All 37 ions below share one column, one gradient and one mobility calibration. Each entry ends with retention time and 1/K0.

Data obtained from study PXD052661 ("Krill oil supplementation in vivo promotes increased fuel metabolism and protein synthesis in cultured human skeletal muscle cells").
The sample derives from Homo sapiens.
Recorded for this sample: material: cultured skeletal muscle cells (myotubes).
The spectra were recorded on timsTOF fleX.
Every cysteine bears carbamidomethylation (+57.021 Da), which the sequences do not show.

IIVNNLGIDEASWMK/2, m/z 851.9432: 41.1 min, 1/K0 1.006
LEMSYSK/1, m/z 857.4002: 12.1 min, 1/K0 1.226
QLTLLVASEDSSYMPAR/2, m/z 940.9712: 37.5 min, 1/K0 1.026
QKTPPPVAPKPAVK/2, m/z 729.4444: 8.8 min, 1/K0 0.924
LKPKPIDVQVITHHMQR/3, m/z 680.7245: 18.6 min, 1/K0 0.888
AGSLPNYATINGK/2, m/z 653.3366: 20.5 min, 1/K0 0.867
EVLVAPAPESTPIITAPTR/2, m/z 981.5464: 35.6 min, 1/K0 1.073
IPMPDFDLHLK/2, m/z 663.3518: 37.8 min, 1/K0 0.886
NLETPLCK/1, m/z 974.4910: 16.8 min, 1/K0 1.273
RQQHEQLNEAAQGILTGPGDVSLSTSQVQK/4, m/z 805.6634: 28.6 min, 1/K0 0.941
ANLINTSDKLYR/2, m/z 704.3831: 19.1 min, 1/K0 0.944
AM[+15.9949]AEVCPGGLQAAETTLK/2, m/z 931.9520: 26.5 min, 1/K0 1.018
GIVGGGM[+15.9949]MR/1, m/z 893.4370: 20.4 min, 1/K0 1.249
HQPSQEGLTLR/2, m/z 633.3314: 11.3 min, 1/K0 0.859
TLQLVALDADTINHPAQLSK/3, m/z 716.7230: 34.9 min, 1/K0 0.855
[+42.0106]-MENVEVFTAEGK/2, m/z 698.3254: 38.9 min, 1/K0 0.894
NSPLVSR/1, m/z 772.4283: 8.9 min, 1/K0 1.159
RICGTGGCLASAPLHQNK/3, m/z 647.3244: 12.6 min, 1/K0 0.859
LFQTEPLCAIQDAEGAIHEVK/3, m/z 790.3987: 44.1 min, 1/K0 0.950
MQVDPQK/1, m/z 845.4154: 8.3 min, 1/K0 1.213
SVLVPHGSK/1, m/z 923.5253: 8.2 min, 1/K0 1.267
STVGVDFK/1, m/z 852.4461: 16.6 min, 1/K0 1.220
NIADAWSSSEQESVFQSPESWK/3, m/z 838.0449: 40.9 min, 1/K0 0.925
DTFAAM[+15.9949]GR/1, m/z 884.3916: 9.4 min, 1/K0 1.227
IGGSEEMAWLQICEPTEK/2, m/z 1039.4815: 40.1 min, 1/K0 1.049
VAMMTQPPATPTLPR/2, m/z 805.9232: 29.7 min, 1/K0 0.947
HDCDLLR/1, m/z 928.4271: 10.2 min, 1/K0 1.253
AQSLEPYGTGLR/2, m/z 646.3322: 20.3 min, 1/K0 0.865
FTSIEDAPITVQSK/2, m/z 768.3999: 27.0 min, 1/K0 0.941
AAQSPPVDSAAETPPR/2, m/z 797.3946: 14.0 min, 1/K0 0.922
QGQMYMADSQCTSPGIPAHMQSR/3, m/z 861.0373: 22.0 min, 1/K0 0.897
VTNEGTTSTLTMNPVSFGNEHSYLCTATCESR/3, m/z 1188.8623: 34.1 min, 1/K0 1.037
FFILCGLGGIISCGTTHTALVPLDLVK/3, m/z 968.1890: 59.8 min, 1/K0 0.967
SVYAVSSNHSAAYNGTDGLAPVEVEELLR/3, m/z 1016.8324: 42.8 min, 1/K0 0.927
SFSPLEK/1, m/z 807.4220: 15.8 min, 1/K0 1.188
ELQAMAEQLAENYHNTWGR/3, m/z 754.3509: 37.5 min, 1/K0 0.886
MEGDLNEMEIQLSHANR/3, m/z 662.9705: 28.5 min, 1/K0 0.863